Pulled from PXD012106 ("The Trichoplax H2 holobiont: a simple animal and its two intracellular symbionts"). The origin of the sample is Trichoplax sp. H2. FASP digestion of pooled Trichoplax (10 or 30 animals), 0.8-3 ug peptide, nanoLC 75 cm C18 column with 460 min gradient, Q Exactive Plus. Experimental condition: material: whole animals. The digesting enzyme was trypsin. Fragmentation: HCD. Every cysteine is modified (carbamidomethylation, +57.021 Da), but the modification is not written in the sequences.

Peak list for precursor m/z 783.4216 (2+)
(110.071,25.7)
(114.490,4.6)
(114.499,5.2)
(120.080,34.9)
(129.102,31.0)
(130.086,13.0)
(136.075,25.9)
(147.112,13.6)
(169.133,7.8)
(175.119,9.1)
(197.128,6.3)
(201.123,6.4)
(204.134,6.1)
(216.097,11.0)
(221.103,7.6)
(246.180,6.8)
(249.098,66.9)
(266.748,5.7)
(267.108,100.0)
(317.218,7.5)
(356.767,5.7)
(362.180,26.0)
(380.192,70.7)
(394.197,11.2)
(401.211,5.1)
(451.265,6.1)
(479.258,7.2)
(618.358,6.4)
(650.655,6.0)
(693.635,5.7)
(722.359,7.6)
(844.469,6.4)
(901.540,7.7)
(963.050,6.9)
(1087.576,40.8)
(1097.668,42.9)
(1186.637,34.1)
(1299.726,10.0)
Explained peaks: 147.112 is y1 +K, 246.180 is y2 +V, 844.469 is y7, 1087.576 is y9 +GW, 1186.637 is y10 +V, 1299.726 is y11 +I, 267.108 is b2 +EH, 380.192 is b3 +I, 479.258 is b4 +V, 722.359 is b6 +GW, 129.102 is y1-H2O, 130.086 is y1-NH3, 249.098 is b2-H2O, 362.180 is b3-H2O, 451.265 is a4, 110.071 is immonium H
Suggested sequence: EHIVGWLEQEVVK
P(correct): 99%
Mods: none | Formula: C72H112N18O21 | Calculated mass: 1564.8249 Da | Error: +2.4 ppm | Explained intensity: 66% | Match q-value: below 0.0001 | Source protein: ATP synthase subunit b (TRIADDRAFT_63741, B3RRP7) | Location: 209-221